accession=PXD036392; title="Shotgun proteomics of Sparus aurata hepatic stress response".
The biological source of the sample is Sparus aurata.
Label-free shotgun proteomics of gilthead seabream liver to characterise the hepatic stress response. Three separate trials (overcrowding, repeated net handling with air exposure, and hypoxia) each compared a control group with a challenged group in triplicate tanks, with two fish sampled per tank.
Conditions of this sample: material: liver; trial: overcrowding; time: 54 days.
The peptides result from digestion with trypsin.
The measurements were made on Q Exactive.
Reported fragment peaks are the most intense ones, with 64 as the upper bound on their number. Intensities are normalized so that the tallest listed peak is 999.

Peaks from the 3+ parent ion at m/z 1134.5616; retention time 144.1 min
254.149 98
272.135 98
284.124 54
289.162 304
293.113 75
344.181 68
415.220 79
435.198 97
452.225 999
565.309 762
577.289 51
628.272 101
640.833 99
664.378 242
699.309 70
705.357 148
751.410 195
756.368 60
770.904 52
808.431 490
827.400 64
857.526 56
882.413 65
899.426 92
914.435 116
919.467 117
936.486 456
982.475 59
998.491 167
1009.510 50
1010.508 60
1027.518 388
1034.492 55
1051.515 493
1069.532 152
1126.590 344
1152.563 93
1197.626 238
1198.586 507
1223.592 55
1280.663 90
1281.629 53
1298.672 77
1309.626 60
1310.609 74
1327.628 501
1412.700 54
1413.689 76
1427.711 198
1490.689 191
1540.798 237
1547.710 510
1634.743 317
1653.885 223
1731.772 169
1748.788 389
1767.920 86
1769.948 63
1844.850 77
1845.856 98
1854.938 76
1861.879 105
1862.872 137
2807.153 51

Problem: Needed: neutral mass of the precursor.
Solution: 3400.663 Da, found by subtracting 1.00728 from the m/z and multiplying the difference by 3.

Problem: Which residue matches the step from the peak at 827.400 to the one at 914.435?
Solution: A difference of 87.035 is observed; it matches serine (S), residue mass 87.032.

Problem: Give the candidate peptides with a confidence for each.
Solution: KPPNFGDASIVATELLNSGYEFDQGSVIYNR
Assignment confidence: high

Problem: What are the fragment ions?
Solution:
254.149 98 unknown
272.135 98 y2-NH3
284.124 54 unknown
289.162 304 y2
293.113 75 YE internal
344.181 68 TEL internal
415.220 79 ATEL internal
435.198 97 y3-NH3
452.225 999 y3
565.309 762 y4
577.289 51 unknown
628.272 101 PPNFGD internal
640.833 99 b13-H2O^2
664.378 242 y5
699.309 70 unknown
705.357 148 b14-H2O^2
751.410 195 y6
756.368 60 b7
770.904 52 b15^2
808.431 490 y7
827.400 64 b8
857.526 56 unknown
882.413 65 unknown
899.426 92 unknown
914.435 116 b9
919.467 117 y8-NH3
936.486 456 y8
982.475 59 unknown
998.491 167 unknown
1009.510 50 b10-H2O
1010.508 60 b10-H2O 13C
1027.518 388 b10
1034.492 55 y9-NH3
1051.515 493 y9
1069.532 152 unknown
1126.590 344 b11
1152.563 93 unknown
1197.626 238 b12
1198.586 507 y10
1223.592 55 unknown
1280.663 90 b13-H2O
1281.629 53 unknown
1298.672 77 b13
1309.626 60 y11-H2O
1310.609 74 y11-NH3
1327.628 501 y11
1412.700 54 unknown
1413.689 76 unknown
1427.711 198 b14
1490.689 191 y12
1540.798 237 b15
1547.710 510 y13
1634.743 317 y14
1653.885 223 b16
1731.772 169 y15-NH3
1748.788 389 y15
1767.920 86 b17
1769.948 63 unknown
1844.850 77 y16-NH3
1845.856 98 y16-NH3 13C
1854.938 76 unknown
1861.879 105 y16
1862.872 137 y16 13C
2807.153 51 unknown

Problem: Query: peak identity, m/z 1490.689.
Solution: The peak at m/z 1490.689 is assigned to y12, which represents the last 12 residues (YEFDQGSVIYNR), charge 1+.